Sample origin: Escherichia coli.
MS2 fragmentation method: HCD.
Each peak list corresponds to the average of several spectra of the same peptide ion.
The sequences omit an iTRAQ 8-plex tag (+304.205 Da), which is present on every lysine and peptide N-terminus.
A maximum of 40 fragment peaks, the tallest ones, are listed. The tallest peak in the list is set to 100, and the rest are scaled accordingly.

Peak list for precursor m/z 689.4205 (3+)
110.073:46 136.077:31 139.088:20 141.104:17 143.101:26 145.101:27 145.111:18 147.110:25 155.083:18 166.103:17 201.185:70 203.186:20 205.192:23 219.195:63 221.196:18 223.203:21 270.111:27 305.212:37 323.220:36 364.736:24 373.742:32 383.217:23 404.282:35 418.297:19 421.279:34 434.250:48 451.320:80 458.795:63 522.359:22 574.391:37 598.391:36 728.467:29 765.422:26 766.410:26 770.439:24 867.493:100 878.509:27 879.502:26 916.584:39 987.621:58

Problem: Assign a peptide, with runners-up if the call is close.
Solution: VAVATIGAVLPGDFK, near certain

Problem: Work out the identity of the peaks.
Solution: y1+ +K at 451.320; y2+ +F at 598.391; y4+ +GD at 770.439; y5+ +P at 867.493; y5++ at 434.250; b1+ +V at 404.282; b3+ +AV at 574.391; b7+ at 916.584; b8+ +A at 987.621; b5-H2O+ at 728.467; internal PGD at 270.111; tag ion at 305.212

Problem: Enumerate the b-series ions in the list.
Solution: b1, b3, b7 and b8.

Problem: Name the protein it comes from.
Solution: Phenylalanine--tRNA ligase beta subunit (pheT, P07395), residues 90 to 104.

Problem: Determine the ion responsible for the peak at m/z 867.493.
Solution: The ion at m/z 867.493 is y5+, corresponding to the last 5 residues (PGDFK), charge 1+.